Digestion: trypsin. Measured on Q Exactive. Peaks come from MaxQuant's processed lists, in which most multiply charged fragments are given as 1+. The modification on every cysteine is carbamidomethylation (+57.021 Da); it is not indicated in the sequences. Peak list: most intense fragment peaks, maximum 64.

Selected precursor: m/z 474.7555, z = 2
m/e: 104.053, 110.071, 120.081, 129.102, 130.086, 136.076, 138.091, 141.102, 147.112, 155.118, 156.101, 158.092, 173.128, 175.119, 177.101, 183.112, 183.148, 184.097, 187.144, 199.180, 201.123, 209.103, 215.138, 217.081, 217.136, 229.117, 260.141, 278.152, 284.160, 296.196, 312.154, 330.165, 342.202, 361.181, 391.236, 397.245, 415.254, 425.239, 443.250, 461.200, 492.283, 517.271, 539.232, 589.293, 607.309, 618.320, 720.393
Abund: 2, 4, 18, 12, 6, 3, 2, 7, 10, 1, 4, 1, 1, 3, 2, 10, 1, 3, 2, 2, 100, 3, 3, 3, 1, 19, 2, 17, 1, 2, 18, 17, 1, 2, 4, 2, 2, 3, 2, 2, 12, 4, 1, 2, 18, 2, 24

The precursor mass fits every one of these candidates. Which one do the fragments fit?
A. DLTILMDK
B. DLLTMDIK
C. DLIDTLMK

Option C. Matched ions (b and y): 5 for A, 6 for B and 8 for C.

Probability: 99%
Matched peaks: [(104.053, "imm(M)"), (129.102, "y(1)-18"), (130.086, "y(1)-17"), (147.112, "y(1)"), (187.144, "internal TL-28"), (201.123, "a(2)"), (215.138, "internal TL"), (217.081, "internal DT"), (229.117, "b(2)"), (260.141, "y(2)-18"), (278.152, "y(2)"), (312.154, "internal IDT-18"), (330.165, "internal IDT"), (342.202, "b(3)"), (391.236, "y(3)"), (443.250, "internal LIDT"), (492.283, "y(4)"), (589.293, "y(5)-18"), (607.309, "y(5)"), (720.393, "y(6)")]